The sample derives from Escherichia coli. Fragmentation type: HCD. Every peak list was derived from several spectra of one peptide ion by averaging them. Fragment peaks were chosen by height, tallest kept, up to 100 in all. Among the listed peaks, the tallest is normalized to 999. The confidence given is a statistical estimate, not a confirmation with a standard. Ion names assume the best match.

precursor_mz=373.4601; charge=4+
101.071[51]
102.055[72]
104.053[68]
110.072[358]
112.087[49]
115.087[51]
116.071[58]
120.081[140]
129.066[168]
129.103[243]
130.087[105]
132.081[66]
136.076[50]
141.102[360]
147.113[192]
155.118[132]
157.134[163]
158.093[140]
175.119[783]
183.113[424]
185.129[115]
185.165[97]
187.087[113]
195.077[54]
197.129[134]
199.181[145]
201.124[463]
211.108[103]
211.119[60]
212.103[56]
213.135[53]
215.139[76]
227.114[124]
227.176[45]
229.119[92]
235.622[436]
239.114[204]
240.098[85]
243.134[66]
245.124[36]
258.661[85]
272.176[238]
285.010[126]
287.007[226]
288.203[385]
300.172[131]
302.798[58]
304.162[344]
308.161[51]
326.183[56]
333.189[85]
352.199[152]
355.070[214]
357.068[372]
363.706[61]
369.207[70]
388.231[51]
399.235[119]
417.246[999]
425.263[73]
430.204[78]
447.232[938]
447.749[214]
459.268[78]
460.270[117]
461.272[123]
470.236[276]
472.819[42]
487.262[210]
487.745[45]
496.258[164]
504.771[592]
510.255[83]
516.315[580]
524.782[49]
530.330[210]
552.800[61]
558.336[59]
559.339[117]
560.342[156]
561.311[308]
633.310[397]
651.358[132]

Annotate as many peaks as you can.
175.119  y1 +R
288.203  y2 +I
425.263  y3 +H
213.135  y3^2
651.358  y5 +PE
326.183  y5^2
447.749  y7^2 +SR
504.771  y8^2 +N
561.311  y9^2 +L
158.093  y1-NH3
496.258  y8-NH3^2
552.800  y9-NH3^2
239.114  b2-H2O
240.098  b2-NH3
352.199  b3-H2O
524.782  b9-H2O^2
101.071  a1
369.207  precursor-NH3^4
470.236  int SRPE
102.055  Imm-E
110.072  Imm-H
112.087  Imm-R-NH3

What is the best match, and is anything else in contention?
QQILNSRPEHIR
How sure: very strong, 99%